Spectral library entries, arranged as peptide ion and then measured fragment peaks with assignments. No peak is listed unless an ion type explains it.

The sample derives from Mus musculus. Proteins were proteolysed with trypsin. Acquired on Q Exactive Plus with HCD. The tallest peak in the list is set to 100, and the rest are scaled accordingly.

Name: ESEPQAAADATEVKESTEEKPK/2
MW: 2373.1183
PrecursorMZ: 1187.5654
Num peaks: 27
226.118 51 int PQ
226.153 8 y2-H2O
244.165 41 y2
297.155 29 int PQA
368.191 11 int PQAA
372.259 17 y3
553.223 11 b5-H2O
554.253 27 int PQAAAD
624.260 27 b6-H2O
695.297 8 b7-H2O
713.307 16 b7
784.348 7 b8
818.420 20 y7
947.472 7 y8
1015.008 100 y19++
1075.561 23 y9
1174.624 18 y10
1178.559 71 parent-H2O++
1303.651 7 y11
1404.722 26 y12
1475.753 39 y13
1590.789 34 y14
1661.824 52 y15
1732.866 45 y16
1785.864 8 y17-H2O
1803.885 20 y17
2130.946 9 b20
Reliability: firm, 99%

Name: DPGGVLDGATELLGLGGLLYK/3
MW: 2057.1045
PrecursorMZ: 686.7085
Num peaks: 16
147.113 25 y1
199.180 11 int LL-CO
227.175 11 int LL
228.134 13 int GLG
310.177 23 y2
423.260 20 y3
539.282 27 b6
650.385 34 y6
763.460 22 y7
782.372 23 b9
820.493 100 y8
865.405 11 b10-H2O
933.568 24 y9
994.449 25 b11-H2O
1012.466 31 b11
1125.548 11 b12
Reliability: firm, 99%

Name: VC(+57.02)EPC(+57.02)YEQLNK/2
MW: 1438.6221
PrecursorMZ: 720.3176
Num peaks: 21
258.088 11 int PC(+57.02)
260.106 52 b2
261.155 14 y2
262.084 11 int C(+57.02)E-CO
290.080 24 int C(+57.02)E
374.239 9 y3
389.148 15 b3
421.156 9 int PC(+57.02)Y
485.274 7 y4-NH3
502.298 12 y4
526.246 30 y8++
550.195 13 int EPC(+57.02)Y
631.340 12 y5
678.255 16 int PC(+57.02)YEQ
791.337 14 int PC(+57.02)YEQL
794.403 16 y6
954.432 12 y7
1034.457 9 y8-NH3
1051.485 100 y8
1162.517 12 y9-H2O
1180.528 17 y9
Reliability: firm, 99%